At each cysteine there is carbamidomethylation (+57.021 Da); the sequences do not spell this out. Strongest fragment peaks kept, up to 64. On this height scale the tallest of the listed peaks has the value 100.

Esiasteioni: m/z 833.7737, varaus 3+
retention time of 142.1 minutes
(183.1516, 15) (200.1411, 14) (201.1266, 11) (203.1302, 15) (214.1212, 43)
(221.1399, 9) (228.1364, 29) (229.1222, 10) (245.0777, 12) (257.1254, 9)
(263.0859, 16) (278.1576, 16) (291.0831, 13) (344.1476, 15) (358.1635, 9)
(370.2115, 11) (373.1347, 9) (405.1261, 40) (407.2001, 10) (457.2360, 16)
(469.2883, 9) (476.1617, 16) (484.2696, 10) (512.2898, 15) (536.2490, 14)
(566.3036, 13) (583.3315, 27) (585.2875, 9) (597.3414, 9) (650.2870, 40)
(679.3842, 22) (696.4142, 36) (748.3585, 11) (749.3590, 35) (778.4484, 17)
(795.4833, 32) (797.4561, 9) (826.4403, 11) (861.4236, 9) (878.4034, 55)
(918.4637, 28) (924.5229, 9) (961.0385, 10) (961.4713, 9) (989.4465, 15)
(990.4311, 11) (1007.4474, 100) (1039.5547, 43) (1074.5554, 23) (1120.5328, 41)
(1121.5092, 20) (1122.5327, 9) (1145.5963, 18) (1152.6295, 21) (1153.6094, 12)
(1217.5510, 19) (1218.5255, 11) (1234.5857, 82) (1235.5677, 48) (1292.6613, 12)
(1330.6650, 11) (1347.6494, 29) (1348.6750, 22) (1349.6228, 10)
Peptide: VNINAALVEDIINLEEVNEEMK
Estimated confidence: 0.99
Runners-up: none found
Elemental formula: C107H179N27O39S; Calculated mass: 2498.2574 Da; Cleavages seen: 17 of 21; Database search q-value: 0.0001; Species: Homo sapiens; Measured neutral mass: 2498.299 Da; Residues the ladder does not order: V1-N2, I3-A5, M21-K22
Identified fragments:
| m/z | ion |
|---|---|
| 278.1576 | y2 |
| 407.2001 | y3 |
| 536.2490 | y4 |
| 650.2870 | y5 |
| 749.3590 | y6 |
| 878.4034 | y7 |
| 1007.4474 | y8 |
| 1120.5328 | y9 |
| 1234.5857 | y10 |
| 1347.6494 | y11 |
| 214.1212 | b2 |
| 512.2898 | b5 |
| 583.3315 | b6 |
| 696.4142 | b7 |
| 795.4833 | b8 |
| 924.5229 | b9 |
| 1039.5547 | b10 |
| 1152.6295 | b11 |
| 989.4465 | y8-H2O |
| 990.4311 | y8-NH3 |
| 1217.5510 | y10-NH3 |
| 566.3036 | b6-NH3 |
| 679.3842 | b7-NH3 |
| 778.4484 | b8-NH3 |
| 200.1411 | internal NI-CO |
| 201.1266 | internal VE-CO |
| 228.1364 | internal NI |
| 229.1222 | internal VE |
| 245.0777 | internal ED |
| 257.1254 | internal NAA |
| 344.1476 | internal VED |
| 358.1635 | internal EDI |
| 370.2115 | internal INAA |
| 457.2360 | internal LVED |

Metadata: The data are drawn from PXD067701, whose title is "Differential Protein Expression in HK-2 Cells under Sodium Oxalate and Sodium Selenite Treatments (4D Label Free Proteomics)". The sample was prepared from Homo sapiens. Sample details: strain: HK-2; material: cells; treatment: sodium oxalate. Proteolysis was carried out with trypsin. Precursors were fragmented using HCD; instrument: Q Exactive.